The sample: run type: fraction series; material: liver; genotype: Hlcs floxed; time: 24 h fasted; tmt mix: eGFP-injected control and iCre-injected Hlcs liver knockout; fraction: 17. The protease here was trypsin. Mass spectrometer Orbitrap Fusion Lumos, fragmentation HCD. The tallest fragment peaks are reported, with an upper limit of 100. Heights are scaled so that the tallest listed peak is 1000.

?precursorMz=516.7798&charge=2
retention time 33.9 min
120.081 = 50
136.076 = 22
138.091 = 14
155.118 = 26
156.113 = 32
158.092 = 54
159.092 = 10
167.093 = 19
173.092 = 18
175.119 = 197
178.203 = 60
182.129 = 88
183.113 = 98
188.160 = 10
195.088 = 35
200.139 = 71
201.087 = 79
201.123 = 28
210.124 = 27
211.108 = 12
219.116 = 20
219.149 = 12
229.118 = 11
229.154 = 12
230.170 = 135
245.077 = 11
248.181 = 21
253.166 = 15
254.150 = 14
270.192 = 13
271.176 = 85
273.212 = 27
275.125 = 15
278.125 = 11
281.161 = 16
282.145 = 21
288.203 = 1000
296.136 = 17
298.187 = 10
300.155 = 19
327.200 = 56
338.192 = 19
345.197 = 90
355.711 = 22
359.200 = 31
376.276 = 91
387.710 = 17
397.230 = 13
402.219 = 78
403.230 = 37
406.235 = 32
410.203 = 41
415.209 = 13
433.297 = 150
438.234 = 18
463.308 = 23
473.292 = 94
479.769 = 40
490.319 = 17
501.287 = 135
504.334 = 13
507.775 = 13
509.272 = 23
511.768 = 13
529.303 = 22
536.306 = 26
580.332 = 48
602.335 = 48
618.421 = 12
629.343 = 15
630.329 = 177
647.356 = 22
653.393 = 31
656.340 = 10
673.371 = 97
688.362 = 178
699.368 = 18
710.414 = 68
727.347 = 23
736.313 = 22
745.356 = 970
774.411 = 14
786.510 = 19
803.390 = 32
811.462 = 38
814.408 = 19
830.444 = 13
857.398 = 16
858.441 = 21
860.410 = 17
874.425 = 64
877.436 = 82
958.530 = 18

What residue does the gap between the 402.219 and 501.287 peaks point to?
They sit 99.068 apart, and that matches valine (V) (residue mass 99.068).

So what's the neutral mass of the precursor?
The expression (m/z − 1.00728) × 2 evaluates to 1031.545 Da.

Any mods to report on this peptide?
Yes, this peptide carries a TMT 6/10/11-plex tag on the N-terminus.

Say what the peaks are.
  288.203 y2
  745.356 b5
  175.119 y1
  688.362 y6
  630.329 b4
  230.170 whole tag
  501.287 b3
  473.292 a3
  345.197 b1
  271.176 y2-NH3
  402.219 b2
  158.092 y1-NH3
  602.335 a4
  403.230 y3
  201.123 int. VE-CO
  727.347 b5-H2O
  858.441 b6
  507.775 precursor-H2O 2+
  830.444 a6
  270.192 y2-H2O
  211.108 int. VE-H2O
  245.077 int. ED
  229.118 int. VE

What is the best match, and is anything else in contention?
[TMT6plex]-DGVEDLR, probability 98%

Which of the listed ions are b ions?
b1, b2, b3, b4, b5 and b6.